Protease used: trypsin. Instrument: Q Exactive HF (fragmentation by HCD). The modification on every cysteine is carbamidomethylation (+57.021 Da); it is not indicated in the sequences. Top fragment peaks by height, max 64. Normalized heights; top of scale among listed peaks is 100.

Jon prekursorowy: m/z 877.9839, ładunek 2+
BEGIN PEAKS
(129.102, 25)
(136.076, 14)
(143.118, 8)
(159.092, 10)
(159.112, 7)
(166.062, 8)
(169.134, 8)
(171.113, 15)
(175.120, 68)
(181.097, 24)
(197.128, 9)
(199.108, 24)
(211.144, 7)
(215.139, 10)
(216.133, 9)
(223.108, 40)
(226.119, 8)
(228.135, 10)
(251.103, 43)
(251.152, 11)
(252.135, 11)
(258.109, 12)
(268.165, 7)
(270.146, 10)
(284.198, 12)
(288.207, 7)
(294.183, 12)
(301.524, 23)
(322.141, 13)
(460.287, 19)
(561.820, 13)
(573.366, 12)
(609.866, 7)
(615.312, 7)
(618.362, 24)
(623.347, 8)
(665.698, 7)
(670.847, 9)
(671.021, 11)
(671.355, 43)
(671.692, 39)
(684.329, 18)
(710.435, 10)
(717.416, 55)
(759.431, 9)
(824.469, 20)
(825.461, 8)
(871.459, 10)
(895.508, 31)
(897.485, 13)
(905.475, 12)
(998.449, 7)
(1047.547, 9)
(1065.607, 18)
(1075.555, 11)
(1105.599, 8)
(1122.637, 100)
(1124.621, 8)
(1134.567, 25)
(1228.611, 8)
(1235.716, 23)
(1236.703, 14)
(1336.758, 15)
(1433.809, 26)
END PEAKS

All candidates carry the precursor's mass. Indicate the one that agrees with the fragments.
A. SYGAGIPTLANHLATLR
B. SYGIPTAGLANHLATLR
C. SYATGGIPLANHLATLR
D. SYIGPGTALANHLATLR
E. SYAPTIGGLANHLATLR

Answer: E
b and y ions matched to peaks: 8 for A, 9 for B, 12 for C, 8 for D and 17 for E.

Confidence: 99%
Peak identities:
* 136.08 = Imm-Y
* 143.12 = int(IG-CO)
* 171.11 = int(IG)
* 175.12 = y1+
* 181.10 = int(PT-H2O)
* 197.13 = int(TI-H2O)
* 199.11 = int(PT)
* 215.14 = int(TI)
* 223.11 = a2+
* 228.14 = int(IGG)
* 251.10 = b2+
* 251.15 = int(HL)
* 252.14 = int(APT-H2O)
* 270.15 = int(APT)
* 288.21 = y2+
* 322.14 = b3+
* 460.29 = y4+
* 561.82 = y11++
* 573.37 = y5+
* 615.31 = b6-H2O+
* 618.36 = y12++
* 710.44 = y6+
* 717.42 = y14++
* 824.47 = y7+
* 825.46 = y16-H2O++
* 895.51 = y8+
* 1065.61 = y10+
* 1105.60 = y11-NH3+
* 1122.64 = y11+
* 1235.72 = y12+
* 1336.76 = y13+
* 1433.81 = y14+